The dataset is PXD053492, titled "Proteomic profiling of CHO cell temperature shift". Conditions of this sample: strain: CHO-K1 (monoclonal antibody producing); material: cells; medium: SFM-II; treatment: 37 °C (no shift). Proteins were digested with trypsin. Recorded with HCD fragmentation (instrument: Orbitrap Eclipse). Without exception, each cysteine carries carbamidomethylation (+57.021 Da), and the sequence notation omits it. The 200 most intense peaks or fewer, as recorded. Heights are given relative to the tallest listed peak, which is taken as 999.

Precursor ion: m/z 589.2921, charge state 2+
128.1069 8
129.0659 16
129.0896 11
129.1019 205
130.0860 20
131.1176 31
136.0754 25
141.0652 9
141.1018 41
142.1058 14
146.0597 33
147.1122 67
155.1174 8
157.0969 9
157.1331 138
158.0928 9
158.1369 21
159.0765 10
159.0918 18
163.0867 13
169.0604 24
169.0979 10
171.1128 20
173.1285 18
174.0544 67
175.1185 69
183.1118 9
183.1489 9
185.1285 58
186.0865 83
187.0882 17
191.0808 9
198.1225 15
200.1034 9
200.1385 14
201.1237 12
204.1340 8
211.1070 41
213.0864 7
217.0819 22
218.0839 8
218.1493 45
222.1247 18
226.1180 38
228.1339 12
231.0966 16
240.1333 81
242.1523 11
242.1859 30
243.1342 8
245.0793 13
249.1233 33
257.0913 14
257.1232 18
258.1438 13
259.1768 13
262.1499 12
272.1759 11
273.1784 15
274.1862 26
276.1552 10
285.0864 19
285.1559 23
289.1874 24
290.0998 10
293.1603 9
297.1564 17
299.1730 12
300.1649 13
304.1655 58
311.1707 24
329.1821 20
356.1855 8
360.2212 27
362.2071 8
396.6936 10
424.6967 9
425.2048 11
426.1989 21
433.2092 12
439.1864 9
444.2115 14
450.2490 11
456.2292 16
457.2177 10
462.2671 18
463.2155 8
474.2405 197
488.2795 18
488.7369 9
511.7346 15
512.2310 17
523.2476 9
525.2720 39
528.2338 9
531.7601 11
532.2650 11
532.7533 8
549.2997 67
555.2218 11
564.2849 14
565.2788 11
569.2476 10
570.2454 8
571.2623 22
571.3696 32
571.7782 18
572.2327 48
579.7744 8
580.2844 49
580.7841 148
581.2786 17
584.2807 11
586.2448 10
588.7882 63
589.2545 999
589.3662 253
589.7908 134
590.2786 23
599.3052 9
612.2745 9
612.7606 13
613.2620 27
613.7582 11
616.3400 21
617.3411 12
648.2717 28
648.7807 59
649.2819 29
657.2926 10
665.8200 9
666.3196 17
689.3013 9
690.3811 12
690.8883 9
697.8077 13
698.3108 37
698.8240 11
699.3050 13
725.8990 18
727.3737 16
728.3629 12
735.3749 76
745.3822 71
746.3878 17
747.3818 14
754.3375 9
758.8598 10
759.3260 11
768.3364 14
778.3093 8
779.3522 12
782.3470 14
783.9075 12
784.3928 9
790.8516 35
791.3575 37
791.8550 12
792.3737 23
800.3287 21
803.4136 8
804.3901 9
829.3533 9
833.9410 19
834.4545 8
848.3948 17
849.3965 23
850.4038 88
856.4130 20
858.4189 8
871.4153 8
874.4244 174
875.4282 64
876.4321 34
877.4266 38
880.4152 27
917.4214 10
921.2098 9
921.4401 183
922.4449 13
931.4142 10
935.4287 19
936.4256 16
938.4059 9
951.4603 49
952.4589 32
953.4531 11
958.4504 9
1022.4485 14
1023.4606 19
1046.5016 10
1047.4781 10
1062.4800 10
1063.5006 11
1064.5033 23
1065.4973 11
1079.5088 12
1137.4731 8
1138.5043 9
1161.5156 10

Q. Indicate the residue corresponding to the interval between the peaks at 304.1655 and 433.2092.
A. The two peaks differ by 129.0437; this matches glutamate (E), residue mass 129.0426.

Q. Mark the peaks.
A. y1 (147.11) | y2 (218.15) | y3 (289.19) | y4 (360.22) | y5 (488.28) | y6 (616.34) | y7 (745.38) | y8 (874.42) | y9 (1064.50) | y9^2 (532.75) | b2 (304.17) | b3 (433.21) | y1-18 (129.10) | y1-17 (130.09) | y2-18 (200.14) | y2-17 (201.12) | y6-17^2 (300.16) | y7-18 (727.37) | y7-17 (728.36) | y8-18 (856.41) | y9-17 (1047.48) | precursor-18^2 (580.28) | precursor-17^2 (580.78) | imm(W) (159.09) | y6 M+1 (617.34) | y7 M+1 (746.39) | y8 M+1 (875.43) | y8 M+2 (876.43) | y9 M+1 (1065.50)

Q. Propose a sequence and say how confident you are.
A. LW[Trp->Kynurenin]EEQQAAAK
Confidence: very likely, 90%
Runners-up: nothing close